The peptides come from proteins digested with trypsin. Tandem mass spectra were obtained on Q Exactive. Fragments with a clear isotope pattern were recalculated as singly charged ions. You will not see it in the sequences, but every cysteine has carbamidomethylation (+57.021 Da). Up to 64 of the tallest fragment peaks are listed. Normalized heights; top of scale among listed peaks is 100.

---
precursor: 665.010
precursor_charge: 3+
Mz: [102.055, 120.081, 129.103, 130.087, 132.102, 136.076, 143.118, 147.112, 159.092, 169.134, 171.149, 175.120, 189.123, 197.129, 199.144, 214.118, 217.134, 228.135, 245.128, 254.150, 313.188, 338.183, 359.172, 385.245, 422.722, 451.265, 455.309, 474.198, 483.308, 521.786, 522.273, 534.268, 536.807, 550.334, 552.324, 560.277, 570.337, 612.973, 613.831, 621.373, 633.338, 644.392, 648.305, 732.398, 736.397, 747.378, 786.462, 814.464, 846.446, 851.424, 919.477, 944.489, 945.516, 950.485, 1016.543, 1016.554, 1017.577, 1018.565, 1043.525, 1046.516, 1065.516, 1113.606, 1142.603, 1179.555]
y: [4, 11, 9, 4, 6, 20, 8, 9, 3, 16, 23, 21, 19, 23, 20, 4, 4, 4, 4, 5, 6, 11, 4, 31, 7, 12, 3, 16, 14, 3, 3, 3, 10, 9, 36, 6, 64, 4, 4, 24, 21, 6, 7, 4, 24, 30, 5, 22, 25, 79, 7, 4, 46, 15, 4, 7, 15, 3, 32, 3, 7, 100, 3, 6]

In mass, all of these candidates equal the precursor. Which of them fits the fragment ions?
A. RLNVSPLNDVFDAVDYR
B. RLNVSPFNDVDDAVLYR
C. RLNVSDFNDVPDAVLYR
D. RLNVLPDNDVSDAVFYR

Answer: B
Count of matched b and y ions: 4 for A, 16 for B, 8 for C and 3 for D.

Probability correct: 99%
Marked peaks: 851.424 y7 | 570.337 b5 | 552.324 b5-18 | 1043.525 b9 | 736.397 y6 | 621.373 y5 | 814.464 b7 | 175.120 y1 | 136.076 imm. Y | 474.198 internal-PFND | 950.485 y8 | 483.308 b4 | 451.265 y3 | 120.081 imm. F | 338.183 y2 | 550.334 y4 | 1065.516 y9 | 1179.555 y10 | 786.462 a7 | 245.128 internal-PF | 228.135 internal-LN | 359.172 internal-PFN | 217.134 internal-PF-28 | 612.973 y16^3 | 214.118 internal-NV | 1142.603 b10 | 522.273 b9^2 | 455.309 a4